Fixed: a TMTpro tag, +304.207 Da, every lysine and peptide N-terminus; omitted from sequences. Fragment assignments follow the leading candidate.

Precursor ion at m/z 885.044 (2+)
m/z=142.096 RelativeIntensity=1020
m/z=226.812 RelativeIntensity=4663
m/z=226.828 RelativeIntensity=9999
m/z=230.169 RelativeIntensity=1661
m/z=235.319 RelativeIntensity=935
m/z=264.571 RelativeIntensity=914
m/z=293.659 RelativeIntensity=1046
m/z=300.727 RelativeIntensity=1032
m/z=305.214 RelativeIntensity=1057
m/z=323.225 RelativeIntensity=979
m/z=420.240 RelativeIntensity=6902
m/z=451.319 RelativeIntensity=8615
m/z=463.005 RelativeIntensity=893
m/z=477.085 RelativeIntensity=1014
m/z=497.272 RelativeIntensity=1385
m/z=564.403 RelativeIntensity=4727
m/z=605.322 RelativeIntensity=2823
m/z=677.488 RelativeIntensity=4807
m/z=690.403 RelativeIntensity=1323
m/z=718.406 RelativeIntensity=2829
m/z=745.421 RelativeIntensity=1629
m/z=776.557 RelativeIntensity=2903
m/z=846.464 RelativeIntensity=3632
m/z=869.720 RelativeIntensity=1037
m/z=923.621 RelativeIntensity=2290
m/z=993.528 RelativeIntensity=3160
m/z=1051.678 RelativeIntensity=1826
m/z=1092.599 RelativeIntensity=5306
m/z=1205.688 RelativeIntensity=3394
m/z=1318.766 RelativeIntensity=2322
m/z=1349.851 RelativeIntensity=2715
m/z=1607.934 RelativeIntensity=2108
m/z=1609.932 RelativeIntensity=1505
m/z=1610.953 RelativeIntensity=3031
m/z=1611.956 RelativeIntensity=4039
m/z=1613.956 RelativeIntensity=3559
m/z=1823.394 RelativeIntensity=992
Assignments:
451.32 y1 +K
564.40 y2 +L
677.49 y3 +L
776.56 y4 +V
923.62 y5 +F
1051.68 y6 +Q
1349.85 y9 +GQI
420.24 b1 +D
605.32 b3 +GQ
718.41 b4 +I
846.46 b5 +Q
993.53 b6 +F
1092.60 b7 +V
1205.69 b8 +L
1318.77 b9 +L
305.21 intact tag
Assignment: DGQIQFVLLK [confident, 99%]
Molecular formula: C70[13C]14H139N15[15N]4O21
Calculated monoisotopic mass: 1768.0744 Da
Explained intensity: 57%
Measured neutral mass: 1768.073 Da
Stretches of unproven order: G2-Q3

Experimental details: Proteolysis was carried out with trypsin. Data acquired on Orbitrap Fusion Lumos.